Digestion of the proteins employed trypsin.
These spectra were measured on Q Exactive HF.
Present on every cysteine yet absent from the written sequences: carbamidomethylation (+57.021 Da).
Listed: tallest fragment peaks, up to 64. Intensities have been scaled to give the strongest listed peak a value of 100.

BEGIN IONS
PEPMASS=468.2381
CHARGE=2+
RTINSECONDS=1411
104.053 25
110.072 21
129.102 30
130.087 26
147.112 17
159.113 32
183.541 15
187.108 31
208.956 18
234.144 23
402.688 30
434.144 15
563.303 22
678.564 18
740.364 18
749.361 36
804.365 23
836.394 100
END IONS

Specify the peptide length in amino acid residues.
Number of residues: 9.

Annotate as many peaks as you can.
147.112 (y1) | 234.144 (y2) | 563.303 (y5) | 749.361 (y7) | 836.394 (y8) | 187.108 (b2) | 129.102 (y1-18) | 130.087 (y1-17) | 159.113 (a2)

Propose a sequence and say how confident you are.
VSGETDLSK (very strong)

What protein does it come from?
Inositol monophosphatase 2 (IMPA2, O14732), residues 159 to 167.

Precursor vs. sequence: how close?
m/z calculated: 468.2376. Resulting error: +1.0 ppm.

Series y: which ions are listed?
y1, y2, y5, y7 and y8.